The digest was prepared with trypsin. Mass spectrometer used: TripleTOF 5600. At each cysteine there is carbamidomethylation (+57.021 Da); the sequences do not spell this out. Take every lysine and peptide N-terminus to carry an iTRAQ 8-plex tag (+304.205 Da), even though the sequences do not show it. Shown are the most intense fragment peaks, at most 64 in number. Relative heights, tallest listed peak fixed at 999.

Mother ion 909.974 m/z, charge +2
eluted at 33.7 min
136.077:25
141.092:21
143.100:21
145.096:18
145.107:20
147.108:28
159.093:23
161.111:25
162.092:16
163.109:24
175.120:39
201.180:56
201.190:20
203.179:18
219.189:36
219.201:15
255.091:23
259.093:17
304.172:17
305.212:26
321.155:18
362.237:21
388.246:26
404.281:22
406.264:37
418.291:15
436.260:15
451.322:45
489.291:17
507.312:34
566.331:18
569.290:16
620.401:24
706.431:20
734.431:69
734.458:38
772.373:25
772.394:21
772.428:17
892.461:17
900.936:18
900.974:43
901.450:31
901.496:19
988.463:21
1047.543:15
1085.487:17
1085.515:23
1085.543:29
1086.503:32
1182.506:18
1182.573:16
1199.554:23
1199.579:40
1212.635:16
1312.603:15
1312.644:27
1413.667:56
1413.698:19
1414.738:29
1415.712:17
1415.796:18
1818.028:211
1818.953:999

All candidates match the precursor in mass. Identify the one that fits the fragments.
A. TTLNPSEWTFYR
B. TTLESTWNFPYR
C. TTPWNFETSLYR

Answer A: TTLNPSEWTFYR.

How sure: confident
Annotated peaks: 136.08 immonium Y, 159.09 immonium W, 175.12 y1, 305.21 intact tag, 321.16 y2-NH3, 406.26 b1, 489.29 b2-H2O, 507.31 b2, 620.40 b3, 734.43 b4, 772.37 y5, 900.97 precursor-H2O++, 901.45 precursor-NH3++, 901.50 b6-NH3, 988.46 y7, 1085.52 y8, 1182.51 y9-NH3, 1199.55 y9, 1312.64 y10, 1413.67 y11, 1818.95 precursor